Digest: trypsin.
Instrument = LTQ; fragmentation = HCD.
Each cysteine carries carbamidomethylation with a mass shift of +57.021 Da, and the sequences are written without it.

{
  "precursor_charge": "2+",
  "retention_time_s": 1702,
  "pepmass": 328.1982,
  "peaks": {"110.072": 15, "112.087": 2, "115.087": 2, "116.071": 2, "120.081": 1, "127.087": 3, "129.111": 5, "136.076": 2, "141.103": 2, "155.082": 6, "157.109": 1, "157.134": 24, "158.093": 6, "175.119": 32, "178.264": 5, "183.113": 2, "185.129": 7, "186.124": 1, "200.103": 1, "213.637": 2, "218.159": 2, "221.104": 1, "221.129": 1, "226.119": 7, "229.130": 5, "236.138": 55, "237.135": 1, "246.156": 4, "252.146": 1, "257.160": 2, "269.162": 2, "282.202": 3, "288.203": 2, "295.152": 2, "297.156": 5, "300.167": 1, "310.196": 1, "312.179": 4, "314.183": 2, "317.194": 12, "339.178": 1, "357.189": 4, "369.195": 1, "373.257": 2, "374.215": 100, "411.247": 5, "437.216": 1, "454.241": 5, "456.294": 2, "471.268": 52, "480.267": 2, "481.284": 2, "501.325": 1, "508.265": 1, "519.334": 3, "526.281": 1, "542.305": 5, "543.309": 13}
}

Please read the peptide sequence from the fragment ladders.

The precursor has m/z 328.1982 and charge 2+, which gives a neutral mass of 654.382 Da.

With water plus a proton (19.018) as the starting point, the y ladder from the C-terminus reads:
y1 175.119: +156.101 = R
y2 246.156: +71.037 = A
y3 317.194: +71.038 = A
y4 374.215: +57.021 = G
y5 471.268: +97.053 = P
y6 542.305: +71.037 = A
From the last y ion to the whole peptide (MH+): 113.08 = L/I

The sequence assigned to this spectrum is LAPGAAR, and its computed mass is 654.381 Da. The steps do not tell L from I, so the letters chosen there are not shown by the ladders.

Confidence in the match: confident
Ions assigned: 374.215: y4, 236.138: y5++, 471.268: y5, 175.119: y1, 157.134: a2, 317.194: y3, 185.129: b2, 226.119: int. APG, 155.082: int. PG, 158.093: y1-NH3, 229.130: y2-NH3, 454.241: y5-NH3, 297.156: int. APGA, 542.305: y6, 246.156: y2, 357.189: y4-NH3, 127.087: int. PG-CO, 112.087: immonium R-NH3, 157.109: y1-H2O, 300.167: y3-NH3, 200.103: int. GAA